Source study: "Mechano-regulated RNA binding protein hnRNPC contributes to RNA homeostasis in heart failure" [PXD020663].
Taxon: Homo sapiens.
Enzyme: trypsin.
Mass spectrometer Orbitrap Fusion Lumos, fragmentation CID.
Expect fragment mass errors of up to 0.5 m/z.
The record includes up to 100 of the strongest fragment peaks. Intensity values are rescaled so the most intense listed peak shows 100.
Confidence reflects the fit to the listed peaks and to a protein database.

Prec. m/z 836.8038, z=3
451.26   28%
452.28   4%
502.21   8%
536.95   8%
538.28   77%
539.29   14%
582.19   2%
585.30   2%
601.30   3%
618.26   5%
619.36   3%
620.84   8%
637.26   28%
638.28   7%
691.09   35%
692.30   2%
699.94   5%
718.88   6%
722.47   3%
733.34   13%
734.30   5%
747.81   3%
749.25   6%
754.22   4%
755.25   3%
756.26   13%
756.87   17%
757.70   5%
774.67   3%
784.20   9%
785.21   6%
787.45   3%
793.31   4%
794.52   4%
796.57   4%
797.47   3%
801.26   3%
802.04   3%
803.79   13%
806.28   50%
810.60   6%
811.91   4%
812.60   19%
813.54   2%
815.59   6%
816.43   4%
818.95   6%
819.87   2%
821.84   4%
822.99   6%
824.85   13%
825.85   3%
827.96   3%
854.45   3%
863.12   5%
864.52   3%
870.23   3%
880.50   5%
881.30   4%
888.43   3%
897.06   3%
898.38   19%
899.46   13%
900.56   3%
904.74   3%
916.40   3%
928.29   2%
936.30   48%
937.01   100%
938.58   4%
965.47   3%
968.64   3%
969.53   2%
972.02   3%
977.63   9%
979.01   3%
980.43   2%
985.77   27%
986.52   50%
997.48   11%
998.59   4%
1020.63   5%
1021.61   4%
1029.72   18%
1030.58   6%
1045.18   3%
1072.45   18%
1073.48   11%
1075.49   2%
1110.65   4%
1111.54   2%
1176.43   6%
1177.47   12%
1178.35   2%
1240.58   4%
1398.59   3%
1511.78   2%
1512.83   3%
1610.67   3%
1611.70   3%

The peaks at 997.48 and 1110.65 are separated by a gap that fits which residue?
The difference is 113.17, which corresponds to leucine or isoleucine (L/I), residue mass 113.08.

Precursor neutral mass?
2507.390 Da, calculated as (m/z − 1.00728) × 3.

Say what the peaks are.
538.28 y2
986.52 b16++
806.28 b13++
936.30 b15++
691.09 b11-H2O++
451.26 y1
637.26 y3
898.38 y5
1072.45 b7
1029.72 b17++
756.87 b12++
539.29 y2 M+1
899.46 y5 M+1
733.34 b4
1073.48 b7 M+1
997.48 y6
784.20 y4
536.95 b7++
638.28 y3 M+1
718.88 y11++
734.30 b4 M+1
618.26 b3
998.59 y6 M+1
1240.58 b9
452.28 y1 M+1
1110.65 y7
888.43 y14++
1398.59 b11
980.43 y6-NH3
1511.78 b12
1111.54 y7 M+1

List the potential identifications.
[+304.2071]-AELDPNQPASAIVNFVSK[+304.2071], secure, 99%

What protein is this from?
Tensin-1 (TNS1, Q9HBL0), residues 1813 to 1830.

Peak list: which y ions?
y1, y2, y3, y4, y5, y6, y7, y11 and y14.

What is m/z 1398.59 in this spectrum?
The peak at m/z 1398.59 is b11: the first 11 residues (AELDPNQPASA), charge 1+.

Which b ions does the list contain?
b3, b4, b7, b9, b11, b12, b13, b15, b16 and b17.